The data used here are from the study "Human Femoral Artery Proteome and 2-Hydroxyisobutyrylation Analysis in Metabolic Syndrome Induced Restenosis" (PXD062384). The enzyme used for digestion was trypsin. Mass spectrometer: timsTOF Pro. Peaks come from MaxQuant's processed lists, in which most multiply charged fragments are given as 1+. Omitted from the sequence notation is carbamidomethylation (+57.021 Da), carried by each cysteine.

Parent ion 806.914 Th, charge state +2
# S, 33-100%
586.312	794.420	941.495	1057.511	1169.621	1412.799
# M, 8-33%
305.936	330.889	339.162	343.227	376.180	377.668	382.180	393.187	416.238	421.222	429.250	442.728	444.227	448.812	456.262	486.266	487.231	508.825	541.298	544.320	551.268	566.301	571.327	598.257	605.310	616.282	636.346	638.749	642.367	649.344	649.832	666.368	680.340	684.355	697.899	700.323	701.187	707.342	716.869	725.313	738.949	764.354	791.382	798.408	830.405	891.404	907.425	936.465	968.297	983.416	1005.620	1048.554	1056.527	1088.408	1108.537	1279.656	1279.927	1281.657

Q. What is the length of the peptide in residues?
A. Length: 13 residues.

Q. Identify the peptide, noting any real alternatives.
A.
1. ALMQLDFQQFLMK, 99%

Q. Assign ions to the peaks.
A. a4 = 416.238; b4 = 444.227; int(FQQF) = 551.268; y10^2 = 649.344; y5 = 666.368; y6 = 794.420; precursor-NH3^2 = 798.408; y7 = 941.495; y8 = 1056.527; b9-H2O = 1057.511; y9 = 1169.621; y10-H2O = 1279.656

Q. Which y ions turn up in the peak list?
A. y5, y6, y7, y8, y9 and y10.

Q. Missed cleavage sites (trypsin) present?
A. No.

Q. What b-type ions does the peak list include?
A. b4.